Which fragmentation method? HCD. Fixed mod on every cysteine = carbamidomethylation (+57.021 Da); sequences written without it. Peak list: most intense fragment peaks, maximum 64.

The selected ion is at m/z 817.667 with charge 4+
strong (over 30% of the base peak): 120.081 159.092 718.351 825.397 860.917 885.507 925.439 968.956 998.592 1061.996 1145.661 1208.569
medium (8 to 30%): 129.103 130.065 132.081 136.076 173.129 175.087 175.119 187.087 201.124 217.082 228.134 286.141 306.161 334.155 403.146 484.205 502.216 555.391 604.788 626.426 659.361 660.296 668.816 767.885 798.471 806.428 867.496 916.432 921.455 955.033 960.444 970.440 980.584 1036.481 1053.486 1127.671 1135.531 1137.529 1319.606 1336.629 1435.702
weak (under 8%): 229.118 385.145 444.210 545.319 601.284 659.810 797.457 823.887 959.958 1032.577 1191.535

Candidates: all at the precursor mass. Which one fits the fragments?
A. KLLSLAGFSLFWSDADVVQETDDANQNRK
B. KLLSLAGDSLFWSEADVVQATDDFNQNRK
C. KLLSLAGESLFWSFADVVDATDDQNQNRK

KLLSLAGDSLFWSEADVVQATDDFNQNRK, candidate B. Counting the matched b and y ions gives 6 for A, 25 for B and 4 for C.

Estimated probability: 0.99
Explained peaks: 968.956: y17++; 159.092: imm. W; 120.081: imm. F; 998.592: b10; 1145.661: b11; 1061.996: y18++; 860.917: y15++; 718.351: y12++; 925.439: y16++; 885.507: b9; 1208.569: y10; 825.397: y14++; 1137.529: y9; 921.455: y7; 867.496: b9-H2O; 806.428: y6; 1336.629: y11; 767.885: y13++; 129.103: y1-H2O; 1435.702: y12; 1135.531: y19++; 668.816: y11++; 798.471: b8; 980.584: b10-H2O; 201.124: int. LS; 1036.481: y8; 1319.606: y11-NH3; 334.155: int. FW; 403.146: int. SEAD; 1053.486: y18-NH3++; 306.161: int. FW-CO; 217.082: int. SE; 916.432: y16-H2O++; 286.141: int. ADV; 173.129: int. LS-CO; 604.788: y10++; 626.426: b6; 960.444: y17-NH3++; 659.361: y5; 555.391: b5; 228.134: int. VQ; 545.319: y4; 659.810: y11-H2O++; 959.958: y17-H2O++; 1191.535: y10-NH3